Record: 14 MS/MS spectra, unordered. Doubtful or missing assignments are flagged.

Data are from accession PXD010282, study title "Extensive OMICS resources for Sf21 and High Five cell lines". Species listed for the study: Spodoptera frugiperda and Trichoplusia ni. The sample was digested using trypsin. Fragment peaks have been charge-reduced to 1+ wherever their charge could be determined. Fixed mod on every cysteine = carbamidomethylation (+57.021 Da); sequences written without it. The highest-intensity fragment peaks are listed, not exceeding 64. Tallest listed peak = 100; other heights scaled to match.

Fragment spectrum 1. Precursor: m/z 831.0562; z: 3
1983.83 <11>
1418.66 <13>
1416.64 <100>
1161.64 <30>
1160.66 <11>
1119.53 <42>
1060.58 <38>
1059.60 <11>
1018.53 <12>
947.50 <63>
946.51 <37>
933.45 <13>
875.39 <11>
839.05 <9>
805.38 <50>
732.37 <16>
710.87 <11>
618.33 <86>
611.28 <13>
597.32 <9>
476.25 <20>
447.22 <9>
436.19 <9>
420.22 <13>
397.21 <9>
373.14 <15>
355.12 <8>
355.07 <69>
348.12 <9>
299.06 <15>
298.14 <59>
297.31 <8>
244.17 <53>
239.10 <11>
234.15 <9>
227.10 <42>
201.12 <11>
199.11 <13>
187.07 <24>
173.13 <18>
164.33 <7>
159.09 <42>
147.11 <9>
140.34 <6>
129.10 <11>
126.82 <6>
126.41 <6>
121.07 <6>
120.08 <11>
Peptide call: SLPEAVM[Oxidation]TMVPEAWQN[Deamidated]DVTMPK (confidence 0.50); else SLPEAVMTM[Oxidation]VPEAWQN[Deamidated]DVTMPK (confidence 0.35); else another sequence or form (confidence 0.15)
Peaks accounted for for the first candidate:
129.10 → y1-H2O
147.11 → y1
159.09 → immonium W
173.13 → a2
201.12 → b2
244.17 → y2
298.14 → PEA internal
476.25 → y4
597.32 → b6
805.38 → y7
933.45 → y8
1119.53 → y9
1416.64 → y12

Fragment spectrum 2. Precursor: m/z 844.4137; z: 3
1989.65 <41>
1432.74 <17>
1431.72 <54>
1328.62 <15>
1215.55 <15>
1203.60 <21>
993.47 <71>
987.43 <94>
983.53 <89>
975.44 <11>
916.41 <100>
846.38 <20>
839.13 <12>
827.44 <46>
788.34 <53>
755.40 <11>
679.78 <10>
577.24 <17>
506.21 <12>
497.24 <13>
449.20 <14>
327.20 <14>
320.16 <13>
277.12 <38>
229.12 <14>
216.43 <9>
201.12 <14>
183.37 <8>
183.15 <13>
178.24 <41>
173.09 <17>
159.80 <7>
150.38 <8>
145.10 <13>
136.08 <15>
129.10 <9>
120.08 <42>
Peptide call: TAFEPTKW[Dioxidation]PILDIAAGPNAEDDK (confidence 0.85); else another sequence or form (confidence 0.15)
Modified residues: dioxidation on W8; Elemental formula: C113H171N27O39; Precursor mass error: -1.4 ppm; Bond coverage: 12 of 22; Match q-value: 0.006; Species: Trichoplusia ni; Residues the ladder does not order: T1-A2, P5-W8, P9-I10, A15-G16, P17-N18, E20-K23
Peaks accounted for:
120.08 → immonium F
129.10 → y1-H2O
145.10 → a2
173.09 → b2
201.12 → LD-CO internal
229.12 → LD internal
277.12 → FE internal
320.16 → b3
327.20 → PTK internal
449.20 → b4
497.24 → b8++
506.21 → y4
577.24 → y5
755.40 → PTKW[Dioxidation]PI internal
788.34 → y7
916.41 → y9
987.43 → y10
993.47 → b8
1203.60 → b10
1215.55 → y12
1328.62 → y13
1431.72 → b12

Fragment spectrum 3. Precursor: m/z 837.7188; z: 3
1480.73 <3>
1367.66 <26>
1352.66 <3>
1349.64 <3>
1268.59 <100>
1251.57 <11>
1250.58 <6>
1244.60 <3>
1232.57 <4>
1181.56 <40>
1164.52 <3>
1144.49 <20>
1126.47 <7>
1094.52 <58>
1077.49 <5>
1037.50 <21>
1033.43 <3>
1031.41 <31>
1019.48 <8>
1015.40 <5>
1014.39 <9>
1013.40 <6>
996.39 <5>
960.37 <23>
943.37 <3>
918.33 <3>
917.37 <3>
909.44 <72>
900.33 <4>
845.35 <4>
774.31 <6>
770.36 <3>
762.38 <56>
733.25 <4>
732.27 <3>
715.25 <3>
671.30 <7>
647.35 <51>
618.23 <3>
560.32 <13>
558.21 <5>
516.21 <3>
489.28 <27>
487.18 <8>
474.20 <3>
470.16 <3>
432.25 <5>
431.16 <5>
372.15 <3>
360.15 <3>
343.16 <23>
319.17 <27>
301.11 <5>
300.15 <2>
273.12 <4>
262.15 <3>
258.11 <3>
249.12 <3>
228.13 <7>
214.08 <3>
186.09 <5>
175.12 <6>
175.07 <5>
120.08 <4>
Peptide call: INDMN[Deamidated]GQADALVSSGQFDSAGIGSR (confidence 0.95)
Modified residues: deamidation on N5; Elemental formula: C102H163N31O41S; Precursor mass error: +0.1 ppm; Bond coverage: 21 of 24; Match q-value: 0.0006; Species: Trichoplusia ni; Residues the ladder does not order: I1-N2, N5-Q7
Peaks accounted for:
120.08 → immonium F
175.07 → SS internal
175.12 → y1
186.09 → GQ internal
228.13 → b2
258.11 → ADA internal
262.15 → y2
273.12 → SGQ internal
300.15 → DAL internal
301.11 → N[Deamidated]GQ internal
319.17 → y3
343.16 → b3
360.15 → SSGQ internal
372.15 → N[Deamidated]GQA internal
432.25 → y4
474.20 → b4
489.28 → y5
560.32 → y6
647.35 → y7
762.38 → y8
774.31 → b7
845.35 → b8
909.44 → y9
960.37 → b9
1013.40 → b10-H2O
1014.39 → b10-NH3
1019.48 → y21++
1031.41 → b10
1037.50 → y10
1077.49 → y11-NH3
1094.52 → y11
1144.49 → b11
1164.52 → y12-NH3
1181.56 → y12
1250.58 → y13-H2O
1251.57 → y13-NH3
1268.59 → y13
1349.64 → y14-H2O
1367.66 → y14
1480.73 → y15

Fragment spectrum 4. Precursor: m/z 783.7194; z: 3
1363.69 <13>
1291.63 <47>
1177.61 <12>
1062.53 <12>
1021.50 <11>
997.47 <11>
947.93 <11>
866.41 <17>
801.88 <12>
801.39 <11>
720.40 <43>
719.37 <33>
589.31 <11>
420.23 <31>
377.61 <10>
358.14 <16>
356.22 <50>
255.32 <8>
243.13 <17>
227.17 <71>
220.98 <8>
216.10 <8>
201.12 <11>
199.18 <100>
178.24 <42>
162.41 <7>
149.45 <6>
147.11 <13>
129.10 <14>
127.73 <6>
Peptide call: ILEVM[Oxidation]QQEANN[Deamidated]TNKGEICLK (confidence 0.35); else ILEVM[Oxidation]QQEANNTN[Deamidated]KGEICLK (confidence 0.30); else ILEVM[Oxidation]QQEAN[Deamidated]NTNKGEICLK (confidence 0.20)
Species: Trichoplusia ni
Peaks accounted for for the first candidate:
129.10 → y1-H2O
147.11 → y1
199.18 → a2
227.17 → b2
243.13 → LE internal
356.22 → b3
420.23 → y3
589.31 → y10++
719.37 → y6
801.39 → y14-H2O++
801.88 → y14-NH3++
947.93 → y16++
997.47 → y17++
1177.61 → y10
1291.63 → y11

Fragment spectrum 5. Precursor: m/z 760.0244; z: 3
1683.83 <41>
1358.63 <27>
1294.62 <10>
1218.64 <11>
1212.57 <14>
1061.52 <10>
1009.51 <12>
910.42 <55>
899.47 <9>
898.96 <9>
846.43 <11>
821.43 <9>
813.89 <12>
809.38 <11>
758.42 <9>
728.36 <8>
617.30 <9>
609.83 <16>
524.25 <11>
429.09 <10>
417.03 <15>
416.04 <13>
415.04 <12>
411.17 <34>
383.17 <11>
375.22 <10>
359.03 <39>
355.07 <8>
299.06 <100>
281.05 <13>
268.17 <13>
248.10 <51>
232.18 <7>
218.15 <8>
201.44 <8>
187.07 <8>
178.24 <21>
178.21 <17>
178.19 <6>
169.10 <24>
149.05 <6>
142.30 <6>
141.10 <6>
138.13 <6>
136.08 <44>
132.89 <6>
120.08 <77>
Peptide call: [Carbamyl]-GFYIEPAVFSDVTDDM[Oxidation]TIAK (confidence 0.40); else another sequence or form (confidence 0.60)
Peaks accounted for:
120.08 → immonium F
136.08 → immonium Y
218.15 → y2
248.10 → b2
268.17 → PAV internal
383.17 → a3
411.17 → b3
524.25 → b4
617.30 → PAVFSD internal
809.38 → y7
910.42 → y8
1009.51 → y9
1294.62 → y12-CH4SO
1358.63 → y12

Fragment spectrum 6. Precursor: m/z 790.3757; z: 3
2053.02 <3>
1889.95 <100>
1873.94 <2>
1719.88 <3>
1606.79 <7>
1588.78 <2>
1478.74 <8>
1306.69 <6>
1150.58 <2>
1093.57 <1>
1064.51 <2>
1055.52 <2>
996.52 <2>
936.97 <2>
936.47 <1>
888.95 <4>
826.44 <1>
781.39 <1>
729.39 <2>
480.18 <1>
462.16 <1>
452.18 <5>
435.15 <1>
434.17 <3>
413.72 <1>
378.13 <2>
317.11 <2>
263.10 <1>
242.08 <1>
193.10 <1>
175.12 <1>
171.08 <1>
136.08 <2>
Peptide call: GSDGYP[Oxidation]GLQGDRGPP[Oxidation]GPPGLTGER (confidence 0.75); else another sequence or form (confidence 0.25)
Peaks accounted for:
136.08 → immonium Y
171.08 → P[Oxidation]G internal
175.12 → y1
242.08 → b3-H2O
317.11 → b4
413.72 → y8++
452.18 → a5
462.16 → b5-H2O
480.18 → b5
729.39 → y7
826.44 → y8
888.95 → y18++
936.47 → y19-H2O++
936.97 → y19-NH3++
996.52 → y10
1055.52 → y21++
1093.57 → y11
1150.58 → y12
1306.69 → y13
1478.74 → y15
1588.78 → y16-H2O
1606.79 → y16
1719.88 → y17
1889.95 → y19
2053.02 → y20

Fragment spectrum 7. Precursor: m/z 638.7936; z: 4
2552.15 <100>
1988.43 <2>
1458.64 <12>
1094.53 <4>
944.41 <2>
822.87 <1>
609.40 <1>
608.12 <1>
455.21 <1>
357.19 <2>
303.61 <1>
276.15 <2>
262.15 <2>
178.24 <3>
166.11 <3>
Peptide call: AERPPPPAYDDRYN[Deamidated]GYGGEDRR (confidence 0.60); else another sequence or form (confidence 0.40)
Peaks accounted for:
166.11 → y2++
276.15 → b5++
357.19 → b3
455.21 → y8++
944.41 → y16-NH3++
1094.53 → b10
1458.64 → y12
2552.15 → precursor

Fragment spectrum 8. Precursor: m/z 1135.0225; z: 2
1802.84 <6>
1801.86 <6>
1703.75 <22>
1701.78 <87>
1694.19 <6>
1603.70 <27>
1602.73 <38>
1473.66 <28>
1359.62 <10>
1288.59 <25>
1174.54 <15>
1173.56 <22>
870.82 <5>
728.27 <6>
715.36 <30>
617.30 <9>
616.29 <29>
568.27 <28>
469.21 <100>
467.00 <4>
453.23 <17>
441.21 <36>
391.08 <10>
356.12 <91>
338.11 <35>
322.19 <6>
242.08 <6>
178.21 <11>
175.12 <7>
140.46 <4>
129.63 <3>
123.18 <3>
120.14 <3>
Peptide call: GN[Ammonia-loss]SNLVVENADMNNVVYMFR (confidence 0.55); else GNSN[Ammonia-loss]LVVENADMNNVVYMFR (confidence 0.15); else another sequence or form (confidence 0.30)
Peaks accounted for for the first candidate:
175.12 → y1
242.08 → b3
322.19 → y2
338.11 → b4-H2O
356.12 → b4
441.21 → a5
453.23 → y3
469.21 → b5
568.27 → b6
616.29 → y4
715.36 → y5
1173.56 → y9
1288.59 → y10
1359.62 → y11
1473.66 → y12
1602.73 → y13
1701.78 → y14

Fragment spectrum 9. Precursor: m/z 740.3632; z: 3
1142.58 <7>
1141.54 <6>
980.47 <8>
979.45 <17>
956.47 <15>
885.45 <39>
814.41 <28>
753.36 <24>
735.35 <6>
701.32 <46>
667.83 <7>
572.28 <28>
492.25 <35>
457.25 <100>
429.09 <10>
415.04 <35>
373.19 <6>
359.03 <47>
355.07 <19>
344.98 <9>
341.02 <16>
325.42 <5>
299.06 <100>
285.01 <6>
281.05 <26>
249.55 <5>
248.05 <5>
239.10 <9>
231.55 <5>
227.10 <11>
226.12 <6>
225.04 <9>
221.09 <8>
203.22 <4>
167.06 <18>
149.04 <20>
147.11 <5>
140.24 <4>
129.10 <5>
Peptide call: KTQM[Oxidation]TFPEVGQAALEN[Deamidated]GPQR (confidence 0.90)
Modified residues: oxidation on M4 and deamidation on N16; Elemental formula: C94H151N27O33S; Precursor mass error: -0.5 ppm; Bond coverage: 7 of 19; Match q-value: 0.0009; Species: Trichoplusia ni; Residues the ladder does not order: K1-F6, P7-E8, V9-A12, G17-R20
Peaks accounted for:
226.12 → PQ internal
227.10 → PE internal
457.25 → y4
572.28 → y5
667.83 → b12++
701.32 → y6
735.35 → b6-H2O
753.36 → b6
814.41 → y7
885.45 → y8
979.45 → b8

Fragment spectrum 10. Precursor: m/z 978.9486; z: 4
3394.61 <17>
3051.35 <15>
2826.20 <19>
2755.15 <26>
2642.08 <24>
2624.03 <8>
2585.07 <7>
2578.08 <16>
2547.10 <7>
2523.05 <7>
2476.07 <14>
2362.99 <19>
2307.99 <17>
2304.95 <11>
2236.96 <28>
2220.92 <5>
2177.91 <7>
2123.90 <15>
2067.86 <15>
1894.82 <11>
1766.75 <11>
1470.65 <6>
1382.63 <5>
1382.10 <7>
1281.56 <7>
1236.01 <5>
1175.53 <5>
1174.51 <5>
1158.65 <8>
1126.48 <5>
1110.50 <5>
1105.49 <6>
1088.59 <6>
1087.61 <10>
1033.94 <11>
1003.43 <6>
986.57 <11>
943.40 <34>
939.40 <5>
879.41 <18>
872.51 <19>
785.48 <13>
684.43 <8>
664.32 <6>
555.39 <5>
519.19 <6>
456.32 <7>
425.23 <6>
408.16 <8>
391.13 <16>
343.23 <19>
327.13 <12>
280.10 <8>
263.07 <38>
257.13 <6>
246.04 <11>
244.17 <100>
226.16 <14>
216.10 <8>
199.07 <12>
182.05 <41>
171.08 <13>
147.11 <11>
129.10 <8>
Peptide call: DM[Oxidation]QQGGGPRPPPYDDN[Deamidated]YAGHDQGNGLATNSTEVLVPK (confidence 0.50); else DM[Oxidation]QQGGGPRPPPYDDNYAGHDQGN[Deamidated]GLATNSTEVLVPK (confidence 0.35); else another sequence or form (confidence 0.15)
Species: Trichoplusia ni
Peaks accounted for for the first candidate:
129.10 → y1-H2O
147.11 → y1
199.07 → b2-CH4SO
216.10 → TN internal
226.16 → y2-H2O
244.17 → y2
257.13 → QQ internal
263.07 → b2
327.13 → b3-CH4SO
343.23 → y3
391.13 → b3
456.32 → y4
519.19 → b4
555.39 → y5
684.43 → y6
785.48 → y7
872.51 → y8
879.41 → b9-CH4SO
943.40 → b9
1087.61 → y10
1158.65 → y11
1236.01 → b23++
2578.08 → b25-CH4SO
2585.07 → b24
2624.03 → b25-H2O
2642.08 → b25
2755.15 → b26
2826.20 → b27
3394.61 → y33

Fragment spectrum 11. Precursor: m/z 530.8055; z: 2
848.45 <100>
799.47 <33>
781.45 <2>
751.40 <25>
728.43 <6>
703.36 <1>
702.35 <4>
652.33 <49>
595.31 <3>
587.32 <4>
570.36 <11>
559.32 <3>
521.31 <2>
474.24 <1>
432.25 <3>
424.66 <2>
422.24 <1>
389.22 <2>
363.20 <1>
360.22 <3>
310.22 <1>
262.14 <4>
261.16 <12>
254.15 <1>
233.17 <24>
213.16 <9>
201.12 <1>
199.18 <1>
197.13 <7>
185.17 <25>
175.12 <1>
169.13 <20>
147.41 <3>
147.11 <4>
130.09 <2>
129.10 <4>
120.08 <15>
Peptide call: LVPVGYGIN[Deamidated]K (confidence 0.98)
Modified residues: deamidation on N9; Elemental formula: C50H81N11O14; Precursor mass error: +0.0 ppm; Bond coverage: 7 of 9; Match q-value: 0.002; Residues the ladder does not order: L1-V2, G7-I8
Peaks accounted for:
129.10 → y1-H2O
130.09 → y1-NH3
147.11 → y1
169.13 → VP-CO internal
185.17 → a2
197.13 → VP internal
213.16 → b2
254.15 → PVG internal
262.14 → y2
310.22 → b3
432.25 → y4
474.24 → PVGYG internal
587.32 → PVGYGI internal
595.31 → y5
652.33 → y6
751.40 → y7
781.45 → b8-H2O
799.47 → b8
848.45 → y8

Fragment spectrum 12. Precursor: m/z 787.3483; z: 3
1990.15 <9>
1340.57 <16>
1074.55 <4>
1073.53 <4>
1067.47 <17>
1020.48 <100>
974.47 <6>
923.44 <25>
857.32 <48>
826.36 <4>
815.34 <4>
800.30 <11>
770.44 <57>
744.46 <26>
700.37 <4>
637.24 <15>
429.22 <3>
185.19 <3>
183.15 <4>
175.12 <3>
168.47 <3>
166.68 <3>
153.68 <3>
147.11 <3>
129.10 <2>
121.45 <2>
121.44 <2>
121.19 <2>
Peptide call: CLN[Ammonia-loss]HEYGPISGEPPFTEACAK (confidence 0.35); else another sequence or form (confidence 0.65)
Peaks accounted for:
129.10 → y1-H2O
147.11 → y1
637.24 → b5
800.30 → b6
826.36 → y7
857.32 → b7
923.44 → y8
1020.48 → y9
1067.47 → b9
1340.57 → b12

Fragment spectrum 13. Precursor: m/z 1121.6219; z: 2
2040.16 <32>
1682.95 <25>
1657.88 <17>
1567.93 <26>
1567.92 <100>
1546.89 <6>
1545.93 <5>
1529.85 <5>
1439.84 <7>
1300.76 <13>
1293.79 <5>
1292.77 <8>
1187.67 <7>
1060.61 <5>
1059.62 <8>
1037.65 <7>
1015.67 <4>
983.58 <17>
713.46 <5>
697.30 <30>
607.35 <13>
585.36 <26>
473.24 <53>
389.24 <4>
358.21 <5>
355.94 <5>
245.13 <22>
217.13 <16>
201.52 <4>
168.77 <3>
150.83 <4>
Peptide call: MAPFLDPAVIQPQVKPVLEK and a sodium ion in place of a proton (+21.982 Da), position not fixed by the fragments (confidence 0.40); else another sequence or form (confidence 0.60)
Peaks accounted for:
358.21 → PFL internal
389.24 → y3
585.36 → y5
697.30 → b6
713.46 → y6
1037.65 → y9
1545.93 → y14
1657.88 → b15
1682.95 → y15
2040.16 → y18

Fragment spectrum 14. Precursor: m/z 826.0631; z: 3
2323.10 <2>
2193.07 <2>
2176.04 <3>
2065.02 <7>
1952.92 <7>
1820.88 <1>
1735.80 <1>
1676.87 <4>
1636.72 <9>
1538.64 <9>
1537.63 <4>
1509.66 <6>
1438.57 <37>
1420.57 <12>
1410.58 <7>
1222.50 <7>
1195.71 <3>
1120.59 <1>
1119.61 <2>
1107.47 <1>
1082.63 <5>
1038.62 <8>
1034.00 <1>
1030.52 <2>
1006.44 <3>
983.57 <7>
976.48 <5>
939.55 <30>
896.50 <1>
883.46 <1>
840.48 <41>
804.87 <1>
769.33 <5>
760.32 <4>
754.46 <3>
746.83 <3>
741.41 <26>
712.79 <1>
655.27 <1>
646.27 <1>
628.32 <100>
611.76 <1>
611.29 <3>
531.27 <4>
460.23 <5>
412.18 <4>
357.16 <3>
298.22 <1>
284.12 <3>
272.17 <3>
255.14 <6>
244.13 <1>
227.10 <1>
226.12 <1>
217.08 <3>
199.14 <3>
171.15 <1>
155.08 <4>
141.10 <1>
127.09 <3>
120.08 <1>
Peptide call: GPEQLCDALTDSEVVVIPAGMPR, carrying a sodium ion in place of a proton (+21.982 Da) at an undetermined site (confidence 0.90)
Species: Trichoplusia ni
Peaks accounted for:
127.09 → a2
155.08 → b2
171.15 → VV-CO internal
199.14 → VV internal
217.08 → TD internal
226.12 → PAG internal
227.10 → PE internal
255.14 → y2-NH3
272.17 → y2
284.12 → b3
298.22 → VVV internal
357.16 → PAGM internal
412.18 → b4
460.23 → y4
531.27 → y5
611.29 → y6-NH3
628.32 → y6
741.41 → y7
840.48 → y8
939.55 → y9
976.48 → y18++
1006.44 → b9
1038.62 → y10
1107.47 → b10
1222.50 → b11
1410.58 → a13
1420.57 → b13-H2O
1438.57 → b13
1509.66 → a14
1537.63 → b14
1636.72 → b15
1735.80 → b16
2065.02 → y19
2176.04 → y20-NH3
2193.07 → y20